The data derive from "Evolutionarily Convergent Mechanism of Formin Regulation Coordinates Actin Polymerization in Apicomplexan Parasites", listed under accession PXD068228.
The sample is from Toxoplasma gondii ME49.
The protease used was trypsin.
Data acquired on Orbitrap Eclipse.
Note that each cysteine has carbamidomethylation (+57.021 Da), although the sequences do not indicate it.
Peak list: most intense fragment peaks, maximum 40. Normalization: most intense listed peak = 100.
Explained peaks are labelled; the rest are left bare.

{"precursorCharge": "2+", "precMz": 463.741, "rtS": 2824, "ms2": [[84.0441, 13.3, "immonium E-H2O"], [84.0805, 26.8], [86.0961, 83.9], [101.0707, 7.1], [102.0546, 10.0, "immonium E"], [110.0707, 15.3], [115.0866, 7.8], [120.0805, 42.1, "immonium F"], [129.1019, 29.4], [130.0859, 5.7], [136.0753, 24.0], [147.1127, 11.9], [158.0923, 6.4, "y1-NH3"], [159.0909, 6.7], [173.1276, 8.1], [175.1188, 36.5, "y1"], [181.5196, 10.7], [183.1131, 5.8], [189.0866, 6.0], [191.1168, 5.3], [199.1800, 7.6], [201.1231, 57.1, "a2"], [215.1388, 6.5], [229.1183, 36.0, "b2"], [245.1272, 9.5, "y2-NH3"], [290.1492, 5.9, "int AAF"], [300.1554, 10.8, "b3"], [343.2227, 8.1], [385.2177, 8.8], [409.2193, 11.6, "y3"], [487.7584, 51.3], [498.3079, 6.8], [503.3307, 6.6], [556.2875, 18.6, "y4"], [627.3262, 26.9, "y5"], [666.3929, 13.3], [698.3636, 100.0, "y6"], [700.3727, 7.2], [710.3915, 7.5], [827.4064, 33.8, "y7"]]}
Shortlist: {"VEAAFFSR": 0.99}
Modified residues: none
Theoretical neutral mass: 925.4658 Da
Matched intensity: 53%
Bond coverage: 6 of 7
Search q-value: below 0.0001
Protein: Phospholipase, patatin family protein (TGME49_254420, S8GT11)
Position in protein: 88-95
Observed mass: 925.467 Da
Order taken from the database: F6-S7